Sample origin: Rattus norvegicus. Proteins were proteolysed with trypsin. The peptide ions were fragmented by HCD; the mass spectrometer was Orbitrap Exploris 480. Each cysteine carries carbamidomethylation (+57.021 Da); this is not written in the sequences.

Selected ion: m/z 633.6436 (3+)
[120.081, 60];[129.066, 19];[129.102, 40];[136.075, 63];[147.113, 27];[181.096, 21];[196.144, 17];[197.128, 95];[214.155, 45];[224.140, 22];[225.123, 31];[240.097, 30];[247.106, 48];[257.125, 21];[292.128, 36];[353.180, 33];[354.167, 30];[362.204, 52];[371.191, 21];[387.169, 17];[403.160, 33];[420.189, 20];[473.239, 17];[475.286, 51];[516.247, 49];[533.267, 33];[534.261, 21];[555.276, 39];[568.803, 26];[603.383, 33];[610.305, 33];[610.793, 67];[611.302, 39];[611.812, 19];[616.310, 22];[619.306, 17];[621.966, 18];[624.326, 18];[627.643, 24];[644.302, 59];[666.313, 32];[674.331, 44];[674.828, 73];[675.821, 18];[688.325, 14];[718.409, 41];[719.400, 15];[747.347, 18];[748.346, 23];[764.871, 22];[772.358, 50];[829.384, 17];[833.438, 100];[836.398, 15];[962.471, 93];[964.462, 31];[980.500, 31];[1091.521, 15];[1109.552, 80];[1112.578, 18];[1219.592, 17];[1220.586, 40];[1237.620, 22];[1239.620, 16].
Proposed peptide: QLEYQQFEDDKLSQK [high]
Molecular formula: C83H127N21O30
Share of listed intensity explained: 68%
Cleavages seen: 12 of 14
Annotated peaks:
120.081	immonium F
129.102	y(1)-H2O
136.075	immonium Y
147.113	y(1)
214.155	a(2)
224.140	b(2)-H2O
225.123	b(2)-NH3
257.125	QQ internal
292.128	YQ internal
353.180	b(3)-H2O
354.167	b(3)-NH3
362.204	y(3)
371.191	b(3)
420.189	YQQ internal
475.286	y(4)
516.247	b(4)-H2O
534.261	b(4)
555.276	y(9) 2+
603.383	y(5)
610.305	y(10)-H2O 2+
610.793	y(10)-NH3 2+
619.306	y(10) 2+
627.643	precursor-H2O 3+
644.302	b(5)-H2O
674.331	y(11)-H2O 2+
674.828	y(11)-NH3 2+
718.409	y(6)
764.871	y(12) 2+
772.358	b(6)-H2O
829.384	y(13) 2+
833.438	y(7)
962.471	y(8)
1091.521	y(9)-H2O
1109.552	y(9)
1219.592	y(10)-H2O
1220.586	y(10)-NH3
1237.620	y(10)